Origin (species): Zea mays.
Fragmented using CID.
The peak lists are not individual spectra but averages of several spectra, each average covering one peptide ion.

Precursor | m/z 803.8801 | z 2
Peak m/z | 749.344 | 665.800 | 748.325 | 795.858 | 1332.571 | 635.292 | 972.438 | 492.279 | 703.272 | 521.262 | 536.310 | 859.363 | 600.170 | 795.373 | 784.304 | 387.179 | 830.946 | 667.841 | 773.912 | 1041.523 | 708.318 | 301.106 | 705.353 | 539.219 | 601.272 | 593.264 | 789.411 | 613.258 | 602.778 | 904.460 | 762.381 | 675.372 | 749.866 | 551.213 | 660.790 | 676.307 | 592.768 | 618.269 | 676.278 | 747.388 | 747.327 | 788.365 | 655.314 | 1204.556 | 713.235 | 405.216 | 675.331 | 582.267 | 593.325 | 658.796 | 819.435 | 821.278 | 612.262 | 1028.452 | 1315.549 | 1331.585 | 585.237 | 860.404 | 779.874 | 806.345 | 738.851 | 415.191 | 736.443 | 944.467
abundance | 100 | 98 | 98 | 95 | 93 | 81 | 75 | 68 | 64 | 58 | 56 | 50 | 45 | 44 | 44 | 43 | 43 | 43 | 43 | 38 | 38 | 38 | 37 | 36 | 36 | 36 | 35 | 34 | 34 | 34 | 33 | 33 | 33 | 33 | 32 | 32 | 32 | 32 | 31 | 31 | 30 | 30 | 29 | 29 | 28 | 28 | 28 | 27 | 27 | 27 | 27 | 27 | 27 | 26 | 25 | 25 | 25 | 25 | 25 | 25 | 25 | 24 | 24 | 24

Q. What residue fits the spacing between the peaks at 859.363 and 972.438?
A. The spacing of 113.075 matches leucine or isoleucine (L/I), whose residue mass is 113.084.

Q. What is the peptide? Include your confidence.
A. IYEC(cam)HVGISGSEQK 99%

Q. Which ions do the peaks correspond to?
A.
m/z 665.800: y12++
m/z 1332.571: b12
m/z 635.292: y6
m/z 972.438: b8
m/z 703.272: b5
m/z 521.262: y10++
m/z 859.363: b7
m/z 387.179: y3-NH3
m/z 1041.523: y10
m/z 601.272: y11++
m/z 593.264: b11-H2O++
m/z 904.460: y9
m/z 592.768: y11-NH3++
m/z 618.269: y6-NH3
m/z 747.327: y13++
m/z 788.365: y8-NH3

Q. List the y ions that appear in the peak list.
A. y6, y9, y10, y11, y12 and y13.